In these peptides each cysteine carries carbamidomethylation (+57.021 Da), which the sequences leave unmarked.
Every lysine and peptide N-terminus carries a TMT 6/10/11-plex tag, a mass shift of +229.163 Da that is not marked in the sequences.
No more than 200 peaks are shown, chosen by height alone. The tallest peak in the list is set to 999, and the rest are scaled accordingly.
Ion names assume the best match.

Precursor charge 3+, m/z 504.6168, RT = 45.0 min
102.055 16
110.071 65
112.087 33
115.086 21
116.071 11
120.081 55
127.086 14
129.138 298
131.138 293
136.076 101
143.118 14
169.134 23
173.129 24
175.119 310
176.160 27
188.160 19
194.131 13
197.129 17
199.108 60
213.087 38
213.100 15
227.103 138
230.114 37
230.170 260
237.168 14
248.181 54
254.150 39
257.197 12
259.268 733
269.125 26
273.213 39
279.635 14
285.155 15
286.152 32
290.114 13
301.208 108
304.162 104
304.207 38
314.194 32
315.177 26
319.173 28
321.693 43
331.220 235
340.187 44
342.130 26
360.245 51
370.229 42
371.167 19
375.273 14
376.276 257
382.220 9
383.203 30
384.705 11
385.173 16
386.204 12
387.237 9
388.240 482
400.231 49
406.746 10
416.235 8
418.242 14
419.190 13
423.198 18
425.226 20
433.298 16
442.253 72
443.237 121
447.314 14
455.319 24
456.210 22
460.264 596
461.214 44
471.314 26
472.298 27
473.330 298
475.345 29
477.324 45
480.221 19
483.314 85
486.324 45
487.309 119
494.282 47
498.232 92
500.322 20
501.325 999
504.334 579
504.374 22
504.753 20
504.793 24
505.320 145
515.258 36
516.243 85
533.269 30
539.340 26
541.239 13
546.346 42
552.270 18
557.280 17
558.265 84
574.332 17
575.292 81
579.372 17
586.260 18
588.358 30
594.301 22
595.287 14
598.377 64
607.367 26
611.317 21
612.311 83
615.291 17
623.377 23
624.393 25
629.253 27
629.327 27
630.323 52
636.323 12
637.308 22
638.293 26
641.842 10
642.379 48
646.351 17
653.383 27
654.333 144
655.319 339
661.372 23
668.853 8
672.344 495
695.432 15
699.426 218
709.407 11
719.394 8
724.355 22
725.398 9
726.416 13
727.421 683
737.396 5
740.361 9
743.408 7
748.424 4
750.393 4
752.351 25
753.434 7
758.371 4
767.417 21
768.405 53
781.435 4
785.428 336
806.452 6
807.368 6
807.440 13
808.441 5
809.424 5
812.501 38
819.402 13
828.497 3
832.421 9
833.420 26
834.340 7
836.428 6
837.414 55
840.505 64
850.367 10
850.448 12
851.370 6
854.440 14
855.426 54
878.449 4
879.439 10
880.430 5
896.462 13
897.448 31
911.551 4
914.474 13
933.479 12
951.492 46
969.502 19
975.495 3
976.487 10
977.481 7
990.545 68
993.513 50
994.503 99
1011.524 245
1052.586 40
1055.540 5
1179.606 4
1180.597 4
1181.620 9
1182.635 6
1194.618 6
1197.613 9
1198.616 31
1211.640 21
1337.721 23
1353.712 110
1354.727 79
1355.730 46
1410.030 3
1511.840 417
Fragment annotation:
501.33,b3
727.42,b5
460.26,y3
672.34,y5
388.24,b2
1511.84,parent
655.32,y5-NH3
785.43,y6
175.12,y1
129.14,reporter
473.33,a3
131.14,reporter
230.17,intact tag
1011.52,y8
331.22,y2
699.43,a5
654.33,y5-H2O
227.10,internal PE
443.24,y3-NH3
301.21,b1
994.50,y8-NH3
498.23,internal PDER
483.31,b3-H2O
558.27,y4-NH3
575.29,y4
442.25,y3-H2O
598.38,b4
840.51,b6
199.11,internal PE-CO
768.41,y6-NH3
360.25,a2
993.51,y8-H2O
340.19,internal IPE
370.23,b2-H2O
1052.59,b8
273.21,a1
213.09,internal PD
112.09,immonium R-NH3
286.15,internal ER
314.19,y2-NH3
897.45,y7-NH3
342.13,internal PDE
1337.72,b10
767.42,y6-H2O
1211.64,y10
552.27,internal PELPD
557.28,y4-H2O
102.06,immonium E
279.64,y4-NH3++
896.46,y7-H2O
914.47,y7
384.71,y6-NH3++
709.41,b5-H2O
1181.62,b9
1194.62,y10-NH3
Proposed peptide: ASIPELPDERR (confidence 99%)
Mods: only the fixed ones; Elemental formula: C62[13C]4H111N18[15N]O21; Precursor error: -1.4 ppm; Bond coverage: 10 of 10; Protein's organism: Bacillus subtilis; Neutral mass: 1510.829 Da; Stretches of unproven order: none

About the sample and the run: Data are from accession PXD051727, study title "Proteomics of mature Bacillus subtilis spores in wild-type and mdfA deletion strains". The sample under study is from Bacillus subtilis PY79. The sample: strain: PY79; material: mature spores; extract: high pH reversed-phase peptide fraction; fraction: 2. The protein sample was treated with trypsin for digestion. The instrument in this experiment was Orbitrap Fusion.